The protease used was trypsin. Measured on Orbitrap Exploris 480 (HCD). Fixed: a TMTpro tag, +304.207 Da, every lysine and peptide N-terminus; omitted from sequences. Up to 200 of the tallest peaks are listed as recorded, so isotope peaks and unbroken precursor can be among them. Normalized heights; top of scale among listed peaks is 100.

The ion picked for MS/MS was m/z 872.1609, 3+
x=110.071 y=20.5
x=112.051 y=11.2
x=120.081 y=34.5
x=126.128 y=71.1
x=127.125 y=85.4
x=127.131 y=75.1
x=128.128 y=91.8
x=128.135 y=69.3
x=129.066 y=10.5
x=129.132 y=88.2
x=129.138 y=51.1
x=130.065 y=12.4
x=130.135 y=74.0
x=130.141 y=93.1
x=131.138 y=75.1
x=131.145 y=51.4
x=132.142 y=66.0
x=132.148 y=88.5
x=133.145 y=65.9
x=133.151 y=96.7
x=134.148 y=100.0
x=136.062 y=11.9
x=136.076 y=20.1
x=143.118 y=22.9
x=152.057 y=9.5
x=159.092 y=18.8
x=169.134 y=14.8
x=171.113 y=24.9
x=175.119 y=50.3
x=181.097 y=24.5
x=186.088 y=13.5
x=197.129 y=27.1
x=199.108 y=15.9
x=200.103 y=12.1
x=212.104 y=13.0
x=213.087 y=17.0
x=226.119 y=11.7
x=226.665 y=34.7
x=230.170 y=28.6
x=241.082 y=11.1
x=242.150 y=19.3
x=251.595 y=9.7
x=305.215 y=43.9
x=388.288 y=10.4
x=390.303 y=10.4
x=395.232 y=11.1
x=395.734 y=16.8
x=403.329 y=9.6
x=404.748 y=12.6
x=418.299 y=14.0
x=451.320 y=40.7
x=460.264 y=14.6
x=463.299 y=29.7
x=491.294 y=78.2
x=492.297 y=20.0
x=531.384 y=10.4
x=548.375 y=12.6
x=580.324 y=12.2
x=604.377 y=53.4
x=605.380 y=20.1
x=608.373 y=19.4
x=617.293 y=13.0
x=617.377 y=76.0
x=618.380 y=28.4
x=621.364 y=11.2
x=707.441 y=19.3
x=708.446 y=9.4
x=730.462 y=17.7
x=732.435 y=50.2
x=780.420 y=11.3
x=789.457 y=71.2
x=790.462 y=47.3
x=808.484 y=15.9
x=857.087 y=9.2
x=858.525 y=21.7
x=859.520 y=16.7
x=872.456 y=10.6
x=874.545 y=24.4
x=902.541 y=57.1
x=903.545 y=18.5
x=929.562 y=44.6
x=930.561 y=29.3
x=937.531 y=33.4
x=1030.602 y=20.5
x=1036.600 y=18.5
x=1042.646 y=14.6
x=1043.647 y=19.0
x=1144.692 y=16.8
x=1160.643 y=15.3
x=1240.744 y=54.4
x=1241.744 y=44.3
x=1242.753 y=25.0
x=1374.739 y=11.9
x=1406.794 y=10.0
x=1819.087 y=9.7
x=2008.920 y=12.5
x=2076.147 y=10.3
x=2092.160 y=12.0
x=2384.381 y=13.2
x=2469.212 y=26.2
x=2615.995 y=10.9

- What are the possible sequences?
  1) WIQGLQETNPTLAQIPVVFR (prob. 99%)

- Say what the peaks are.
  134.148 reporter ion, 133.151 reporter ion, 130.141 reporter ion, 128.128 reporter ion, 132.148 reporter ion, 129.132 reporter ion, 127.125 reporter ion, 491.294 b1, 617.377 y5, 131.138 reporter ion, 127.131 reporter ion, 130.135 reporter ion, 789.457 b4, 126.128 reporter ion, 128.135 reporter ion, 132.142 reporter ion, 133.145 reporter ion, 902.541 b5, 1240.744 y11, 604.377 b2, 131.145 reporter ion, 129.138 reporter ion, 175.119 y1, 732.435 b3, 790.462 b4 13C, 929.562 y8, 1241.744 y11 13C, 305.215 tag ion, 120.081 imm. F, 463.299 a1, 930.561 y8 13C, 618.380 y5 13C, 197.129 int PV, 1242.753 y11 13C2, 171.113 int GL, 181.097 int PT-18, 874.545 a5, 143.118 int GL-28, 858.525 y7, 1030.602 b6, 605.380 b2 13C, 492.297 b1 13C, 242.150 int IQ, 1043.647 y9 13C, 159.092 imm. W, 903.545 b5 13C, 730.462 y6, 199.108 int PT, 169.134 int PV-28, 1042.646 y9, 186.088 int QG, 212.104 int NP, 200.103 int AQ, 1374.739 b9

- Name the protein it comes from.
  Evolutionarily conserved signaling intermediate in Toll pathway, mitochondrial (ECSIT, Q9BQ95), residues 373 to 392.

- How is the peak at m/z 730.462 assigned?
  The peak at m/z 730.462 is assigned to y6, which represents the last 6 residues (IPVVFR), charge 1+.

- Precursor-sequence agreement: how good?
  Error +0.2 ppm vs. calculated m/z 872.1607.

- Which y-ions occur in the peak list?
  y1, y5, y6, y7, y8, y9 and y11.